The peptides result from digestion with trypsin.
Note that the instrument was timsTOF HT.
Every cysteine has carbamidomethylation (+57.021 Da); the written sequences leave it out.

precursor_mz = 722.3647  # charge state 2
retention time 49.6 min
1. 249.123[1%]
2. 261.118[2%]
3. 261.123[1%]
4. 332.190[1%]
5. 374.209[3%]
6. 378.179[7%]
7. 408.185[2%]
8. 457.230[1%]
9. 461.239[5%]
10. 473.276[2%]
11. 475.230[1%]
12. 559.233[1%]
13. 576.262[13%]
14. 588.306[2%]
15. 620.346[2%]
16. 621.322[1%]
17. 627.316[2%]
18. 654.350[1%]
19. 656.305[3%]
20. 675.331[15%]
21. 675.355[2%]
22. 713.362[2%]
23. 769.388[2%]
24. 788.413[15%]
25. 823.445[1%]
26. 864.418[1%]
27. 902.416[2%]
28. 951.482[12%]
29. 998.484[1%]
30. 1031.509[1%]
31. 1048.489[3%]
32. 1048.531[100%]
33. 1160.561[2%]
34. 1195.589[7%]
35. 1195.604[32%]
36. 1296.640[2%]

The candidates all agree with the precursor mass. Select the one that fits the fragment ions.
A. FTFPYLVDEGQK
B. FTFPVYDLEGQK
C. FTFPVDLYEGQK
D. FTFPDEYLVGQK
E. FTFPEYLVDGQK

A, namely FTFPYLVDEGQK.

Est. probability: 0.99
What each peak is: 332.190 is y3 | 461.239 is y4 | 576.262 is y5 | 675.331 is y6 | 788.413 is y7 | 951.482 is y8 | 1048.531 is y9 | 1195.604 is y10 | 1296.640 is y11 | 249.123 is b2 | 656.305 is b5 | 769.388 is b6 | 559.233 is y5-NH3 | 1031.509 is y9-NH3 | 378.179 is b3-H2O | 475.230 is b4-H2O | 713.362 is p-H2O^2+ | 261.123 is int. PY | 374.209 is int. PYL | 457.230 is int. LVDE | 473.276 is int. PYLV | 588.306 is int. PYLVD